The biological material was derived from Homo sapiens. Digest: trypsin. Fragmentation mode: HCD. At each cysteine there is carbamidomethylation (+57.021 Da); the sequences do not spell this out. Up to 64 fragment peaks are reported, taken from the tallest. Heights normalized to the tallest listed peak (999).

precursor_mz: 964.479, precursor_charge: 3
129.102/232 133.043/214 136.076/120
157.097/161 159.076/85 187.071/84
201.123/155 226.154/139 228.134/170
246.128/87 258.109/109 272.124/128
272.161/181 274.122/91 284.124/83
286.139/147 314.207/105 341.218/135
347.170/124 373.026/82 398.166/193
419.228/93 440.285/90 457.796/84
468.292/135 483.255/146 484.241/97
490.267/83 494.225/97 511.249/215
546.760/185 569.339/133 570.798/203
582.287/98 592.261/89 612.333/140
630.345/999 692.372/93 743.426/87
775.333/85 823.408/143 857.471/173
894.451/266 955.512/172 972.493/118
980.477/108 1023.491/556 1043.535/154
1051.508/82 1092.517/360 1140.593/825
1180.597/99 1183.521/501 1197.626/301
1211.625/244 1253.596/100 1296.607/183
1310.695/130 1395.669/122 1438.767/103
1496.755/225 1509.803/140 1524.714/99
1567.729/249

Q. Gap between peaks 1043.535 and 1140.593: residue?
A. Observed difference: 97.058. Matching residue: proline (P). Residue mass: 97.053.

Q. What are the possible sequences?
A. (carb)-LALVHDMAECIVGDIAPADNIPKEEK
Confidence in the match: 99%

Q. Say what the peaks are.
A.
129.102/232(a1) 133.043/214(C(cam) immonium) 136.076/120(none)
157.097/161(b1) 159.076/85(internal-AD-28) 187.071/84(internal-AD)
201.123/155(none) 226.154/139(internal-PK) 228.134/170(b2)
246.128/87(internal-CI-28) 258.109/109(none) 272.124/128(internal-VGD)
272.161/181(none) 274.122/91(internal-CI) 284.124/83(internal-PAD)
286.139/147(internal-GDI) 314.207/105(none) 341.218/135(b3)
347.170/124(none) 373.026/82(none) 398.166/193(internal-PADN)
419.228/93(none) 440.285/90(b4) 457.796/84(none)
468.292/135(none) 483.255/146(none) 484.241/97(internal-PKEE)
490.267/83(none) 494.225/97(none) 511.249/215(internal-PADNI)
546.760/185(none) 569.339/133(none) 570.798/203(y10(2+))
582.287/98(none) 592.261/89(b10(2+)) 612.333/140(y5-18)
630.345/999(y5) 692.372/93(b6) 743.426/87(y6)
775.333/85(none) 823.408/143(b7) 857.471/173(y7)
894.451/266(b8) 955.512/172(none) 972.493/118(y8)
980.477/108(none) 1023.491/556(b9) 1043.535/154(y9)
1051.508/82(none) 1092.517/360(none) 1140.593/825(y10)
1180.597/99(none) 1183.521/501(b10) 1197.626/301(none)
1211.625/244(y11) 1253.596/100(none) 1296.607/183(b11)
1310.695/130(none) 1395.669/122(b12) 1438.767/103(none)
1496.755/225(y14) 1509.803/140(none) 1524.714/99(none)
1567.729/249(b14)

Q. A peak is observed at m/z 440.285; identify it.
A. For m/z 440.285, the assignment is b4: the first 4 residues (LALV), charge 1+.

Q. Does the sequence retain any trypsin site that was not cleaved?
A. Count: 1. Location: after K23.